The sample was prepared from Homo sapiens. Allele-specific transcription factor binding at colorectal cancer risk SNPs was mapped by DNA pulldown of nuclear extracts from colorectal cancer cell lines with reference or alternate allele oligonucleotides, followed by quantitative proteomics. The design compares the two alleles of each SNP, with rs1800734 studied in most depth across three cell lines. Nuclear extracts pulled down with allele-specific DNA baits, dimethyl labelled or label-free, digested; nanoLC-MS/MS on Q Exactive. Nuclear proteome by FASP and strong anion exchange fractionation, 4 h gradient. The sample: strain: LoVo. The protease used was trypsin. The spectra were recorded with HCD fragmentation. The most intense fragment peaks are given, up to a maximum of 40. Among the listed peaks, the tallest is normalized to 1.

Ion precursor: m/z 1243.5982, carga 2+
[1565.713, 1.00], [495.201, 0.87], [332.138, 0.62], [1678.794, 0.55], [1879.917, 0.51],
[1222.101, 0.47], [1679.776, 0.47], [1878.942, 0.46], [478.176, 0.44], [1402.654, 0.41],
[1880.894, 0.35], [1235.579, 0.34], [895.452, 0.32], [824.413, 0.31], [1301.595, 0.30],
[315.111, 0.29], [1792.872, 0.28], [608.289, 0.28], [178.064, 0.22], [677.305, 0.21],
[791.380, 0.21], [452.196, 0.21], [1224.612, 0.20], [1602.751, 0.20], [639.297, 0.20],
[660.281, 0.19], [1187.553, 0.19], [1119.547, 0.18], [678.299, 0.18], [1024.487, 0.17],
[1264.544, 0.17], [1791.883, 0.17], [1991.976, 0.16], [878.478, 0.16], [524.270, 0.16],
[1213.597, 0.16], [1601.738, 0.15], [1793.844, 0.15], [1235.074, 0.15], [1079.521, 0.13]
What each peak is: 524.270 is y4+ | 639.297 is y5+ +D | 824.413 is y7+ +GK | 895.452 is y8+ +A | 1024.487 is y9+ +E | 1187.553 is y10+ +Y | 1301.595 is y11+ +N | 1402.654 is y12+ +T | 1565.713 is y13+ +Y | 1678.794 is y14+ +I | 1791.883 is y15+ +L | 1991.976 is y17+ +IS | 332.138 is b2+ +[Carbamyl]-C[Carbamidomethyl]K | 495.201 is b3+ +Y | 608.289 is b4+ +I | 315.111 is b2-NH3+ | 478.176 is b3-NH3+ | 677.305 is b5-H2O+ | 678.299 is b5-NH3+ | 791.380 is b6-NH3+ | 1235.074 is precursor-NH3++ | 1235.579 is precursor-NH3++ isotope | 1792.872 is y15+ isotope
Matches:
* [Carbamyl]-C[Carbamidomethyl]KYISLIYTNYEAGKDDYVK (confidence 99%)
PTMs: carbamylation on the N-terminus and carbamidomethylation on C1; Chemical formula: C112H168N26O36S; Calculated monoisotopic mass: 2485.1835 Da; Bond coverage: 14 of 19; Source protein: Glutathione S-transferase P (GSTP1, P09211); Protein positions: 102-121; Order not shown by the fragments: C1-K2, G14-K15, D17-K20